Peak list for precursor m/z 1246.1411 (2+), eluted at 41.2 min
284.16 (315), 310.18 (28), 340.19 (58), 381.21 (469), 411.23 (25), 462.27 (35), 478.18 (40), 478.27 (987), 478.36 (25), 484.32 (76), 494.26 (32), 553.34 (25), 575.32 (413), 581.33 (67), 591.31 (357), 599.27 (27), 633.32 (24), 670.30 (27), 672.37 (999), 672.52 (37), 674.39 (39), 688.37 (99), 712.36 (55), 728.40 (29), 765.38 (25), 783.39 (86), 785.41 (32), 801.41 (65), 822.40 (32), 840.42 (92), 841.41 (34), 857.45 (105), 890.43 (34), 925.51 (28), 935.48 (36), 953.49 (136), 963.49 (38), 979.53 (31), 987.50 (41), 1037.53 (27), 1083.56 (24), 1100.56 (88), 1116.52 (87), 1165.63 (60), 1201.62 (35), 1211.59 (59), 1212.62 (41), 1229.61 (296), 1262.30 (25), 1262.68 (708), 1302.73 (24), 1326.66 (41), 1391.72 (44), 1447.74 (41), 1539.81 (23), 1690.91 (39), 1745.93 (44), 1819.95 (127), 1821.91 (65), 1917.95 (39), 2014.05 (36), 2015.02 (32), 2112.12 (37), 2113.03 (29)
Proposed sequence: GSDIPELAGLFEPPPAVEPPPPPPA [confident]
Precursor error: -0.2 ppm
Cleavages seen: 13 of 24
Protein: MJ0042 family finger-like domain protein (MXAN_5723, Q1D0G2)
Position in protein: 158-182
Observed mass: 2490.268 Da
Labelled peaks:
y3: 284.16
internal-IPE: 340.19
y4: 381.21
internal-PELA: 411.23
internal-PPPAV: 462.27
y5: 478.27
internal-PPAVE: 494.26
y6: 575.32
internal-PELAGL: 581.33
internal-PPPAVE: 591.31
b6: 599.27
y7: 672.37
b7: 712.36
b8-H2O: 765.38
b8: 783.39
y8: 801.41
b9-H2O: 822.40
b10-H2O: 935.48
b10: 953.49
b11: 1100.56
y12: 1165.63
a12: 1201.62
b12-H2O: 1211.59
b12: 1229.61
y13: 1262.68
b13: 1326.66
y14: 1391.72

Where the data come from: Sample source (organism): Myxococcus xanthus. Cells with biotin 100 µM and cephalexin 35 µg/ml for 4 h; RIPA lysis, streptavidin bead enrichment, on-bead trypsin digest, C18 desalting; nanoLC C18 40 min gradient, Orbitrap Exploris 480, data-dependent acquisition. The digestion used trypsin. Instrument = Orbitrap Exploris 480; fragmentation = HCD.